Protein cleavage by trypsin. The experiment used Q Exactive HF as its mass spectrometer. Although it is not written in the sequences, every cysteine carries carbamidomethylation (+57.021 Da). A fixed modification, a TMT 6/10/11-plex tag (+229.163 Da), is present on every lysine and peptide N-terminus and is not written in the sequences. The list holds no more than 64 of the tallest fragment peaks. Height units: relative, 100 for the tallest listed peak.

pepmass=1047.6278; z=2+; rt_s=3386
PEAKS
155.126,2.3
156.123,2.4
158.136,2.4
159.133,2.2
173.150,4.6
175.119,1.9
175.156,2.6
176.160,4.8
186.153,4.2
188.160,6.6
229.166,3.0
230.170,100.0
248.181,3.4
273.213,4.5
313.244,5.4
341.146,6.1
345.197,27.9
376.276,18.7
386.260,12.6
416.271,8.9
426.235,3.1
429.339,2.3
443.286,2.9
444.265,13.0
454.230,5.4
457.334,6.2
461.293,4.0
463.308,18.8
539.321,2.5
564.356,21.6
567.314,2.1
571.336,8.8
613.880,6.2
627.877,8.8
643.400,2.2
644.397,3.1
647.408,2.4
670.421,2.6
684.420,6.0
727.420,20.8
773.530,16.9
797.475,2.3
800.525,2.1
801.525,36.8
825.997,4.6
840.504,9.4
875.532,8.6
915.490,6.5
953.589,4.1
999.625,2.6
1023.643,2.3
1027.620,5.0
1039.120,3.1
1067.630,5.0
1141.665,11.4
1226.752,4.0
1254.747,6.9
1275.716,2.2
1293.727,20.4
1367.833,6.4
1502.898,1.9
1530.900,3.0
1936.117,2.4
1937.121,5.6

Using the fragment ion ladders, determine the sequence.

Precursor at m/z 1047.6278 and 2+, hence neutral mass 2093.241 Da.

y fragments, read from the C-terminus, starting with one water and one proton (19.018):
y1 376.276: +357.258 = K(+229.16)
y2 463.308: +87.032 = S
y3 564.356: +101.048 = T
y4 727.420: +163.064 = Y
y5 840.504: +113.084 = L/I
y6 953.589: +113.085 = L/I
y7 1067.630: +114.041 = N
y9 1293.727: +226.097 = maybe E + P; order not shown
How far from the last y ion to MH+? 800.52 = an unread stretch

b fragments, read from the N-terminus, starting with one proton (1.007):
b1 345.197: +344.190 = D with the terminal +229.16
b2 444.265: +99.068 = V
b3 801.525: +357.260 = K(+229.16)
b5 1027.620: +226.095 = maybe E + P; order not shown
b6 1141.665: +114.045 = N
b7 1254.747: +113.082 = L/I
b8 1367.833: +113.086 = L/I
b9 1530.900: +163.067 = Y
MH+ minus water minus the last b ion: 545.34 = an unread stretch

Reading, N- to C-terminus: DVK[226.095 Da]NLLYTSK (unresolved stretches are given as masses). Mass does not tell L from I, so L stands for either.

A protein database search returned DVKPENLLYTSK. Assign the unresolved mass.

PE accounts for the 226.095 gap (calc. 226.095).
Total: 2093.234 Da calculated, 2093.241 Da from the precursor.

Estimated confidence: 0.99
Fragment assignments: y1+ at 376.28, y2+ at 463.31, y3+ at 564.36, y4+ at 727.42, y5+ at 840.50, y6+ at 953.59, y7+ at 1067.63, y9+ at 1293.73, y10++ at 826.00, y11++ at 875.53, b1+ at 345.20, b2+ at 444.27, b3+ at 801.53, b5+ at 1027.62, b6+ at 1141.67, b6++ at 571.34, b7+ at 1254.75, b7++ at 627.88, b8+ at 1367.83, b8++ at 684.42, b9+ at 1530.90, y9-H2O+ at 1275.72, a2+ at 416.27, a3+ at 773.53, a5+ at 999.63, a7+ at 1226.75, a9+ at 1502.90, precursor-NH3++ at 1039.12, PEN internal at 341.15, VK-CO internal at 429.34, PENL internal at 454.23, VK internal at 457.33, PENLL internal at 567.31, whole tag at 230.17